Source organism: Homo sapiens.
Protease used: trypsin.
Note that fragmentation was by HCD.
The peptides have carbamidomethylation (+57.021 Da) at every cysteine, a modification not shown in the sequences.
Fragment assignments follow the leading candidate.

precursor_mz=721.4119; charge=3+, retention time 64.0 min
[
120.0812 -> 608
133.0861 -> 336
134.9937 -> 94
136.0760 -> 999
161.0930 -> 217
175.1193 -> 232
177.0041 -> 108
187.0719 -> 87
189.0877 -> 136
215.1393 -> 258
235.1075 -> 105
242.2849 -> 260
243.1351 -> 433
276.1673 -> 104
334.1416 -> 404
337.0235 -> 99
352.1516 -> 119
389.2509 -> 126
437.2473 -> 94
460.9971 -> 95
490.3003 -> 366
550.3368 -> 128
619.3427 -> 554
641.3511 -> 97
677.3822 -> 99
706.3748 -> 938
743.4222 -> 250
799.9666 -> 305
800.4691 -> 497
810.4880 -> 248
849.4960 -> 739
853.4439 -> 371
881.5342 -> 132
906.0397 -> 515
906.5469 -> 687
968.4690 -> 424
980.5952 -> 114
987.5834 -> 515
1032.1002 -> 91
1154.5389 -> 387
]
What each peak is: 175.1193 (y1+), 437.2473 (y3+), 550.3368 (y4+), 810.4880 (y6+), 881.5342 (y7+), 980.5952 (y8+), 743.4222 (y12++), 799.9666 (y13++), 849.4960 (y14++), 906.0397 (y15++), 189.0877 (b2+), 352.1516 (b3+), 677.3822 (b6+), 641.3511 (b11++), 334.1416 (b3-H2O+), 161.0930 (a2+), 120.0812 (imm F), 136.0760 (imm Y), 800.4691 (y13++ iso1), 906.5469 (y15++ iso1)
Peptide call: TSYLVLRPHDVAFLLVYR
Match confidence: very high
Close rivals: none found
Modified residues: none
Formula: C103H160N26O25
Theoretical neutral mass: 2161.2048 Da
Matched intensity: 54%
Organism: Homo sapiens
Observed mass: 2161.214 Da
Order not shown by the fragments: T1-S2, R7-D10, F13-L14, V16-Y17